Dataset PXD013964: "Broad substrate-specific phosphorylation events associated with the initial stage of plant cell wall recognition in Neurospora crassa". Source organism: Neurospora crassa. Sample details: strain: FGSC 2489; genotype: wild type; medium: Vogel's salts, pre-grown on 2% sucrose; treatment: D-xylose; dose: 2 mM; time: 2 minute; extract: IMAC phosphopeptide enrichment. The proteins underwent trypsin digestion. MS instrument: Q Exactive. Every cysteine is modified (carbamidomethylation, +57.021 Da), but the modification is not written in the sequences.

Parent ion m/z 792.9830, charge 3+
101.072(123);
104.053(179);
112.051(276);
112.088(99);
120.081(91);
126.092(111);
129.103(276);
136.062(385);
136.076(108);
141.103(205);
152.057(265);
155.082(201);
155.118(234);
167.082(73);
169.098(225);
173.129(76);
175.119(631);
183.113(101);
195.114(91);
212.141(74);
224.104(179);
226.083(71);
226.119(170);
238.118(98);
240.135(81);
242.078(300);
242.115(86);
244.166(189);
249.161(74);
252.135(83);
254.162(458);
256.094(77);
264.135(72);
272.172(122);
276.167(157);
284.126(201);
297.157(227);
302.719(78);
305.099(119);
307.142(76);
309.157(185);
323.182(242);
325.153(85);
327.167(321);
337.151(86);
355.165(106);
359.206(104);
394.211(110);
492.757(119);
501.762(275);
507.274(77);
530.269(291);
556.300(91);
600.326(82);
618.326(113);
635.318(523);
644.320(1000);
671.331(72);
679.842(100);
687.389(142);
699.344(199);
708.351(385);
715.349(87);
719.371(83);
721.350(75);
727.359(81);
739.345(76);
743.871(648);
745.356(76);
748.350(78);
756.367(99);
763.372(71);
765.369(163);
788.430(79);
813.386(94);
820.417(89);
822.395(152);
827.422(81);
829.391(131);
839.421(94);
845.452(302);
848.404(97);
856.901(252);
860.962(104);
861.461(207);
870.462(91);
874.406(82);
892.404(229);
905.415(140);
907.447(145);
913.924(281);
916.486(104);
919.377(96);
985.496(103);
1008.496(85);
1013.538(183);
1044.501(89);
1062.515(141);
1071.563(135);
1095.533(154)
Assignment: DGS[Phospho]LNS[Phospho]NNGAPGMPMRPGSTTR (0.99)
PTMs: phosphorylation on S3 and phosphorylation on S6 | Intensity explained: 36% | Protein: Mei5 protein (NCU10836, V5IPS3) | Organism: Neurospora crassa
Peak identities: 644.32 -> y12^2+; 175.12 -> y1; 635.32 -> y12-H2O^2+; 708.35 -> y14^2+; 242.08 -> b3-H3PO4; 913.92 -> y18-H3PO4^2+; 501.76 -> y9^2+; 856.90 -> y17-H3PO4^2+; 699.34 -> y14-H2O^2+; 104.05 -> imm(M); 224.10 -> int. PGS-H2O; 226.12 -> int. GAP; 765.37 -> y15^2+; 276.17 -> y2; 822.40 -> y16^2+; 492.76 -> y9-H2O^2+; 618.33 -> y6; 355.17 -> b4-H3PO4; 359.21 -> y3-H2O; 985.50 -> y9-NH3; 679.84 -> y13^2+; 756.37 -> y15-H2O^2+; 112.09 -> imm(R-NH3); 813.39 -> y16-H2O^2+; 242.12 -> int. PGS; 252.14 -> y5-H2O^2+; 671.33 -> y13-NH3^2+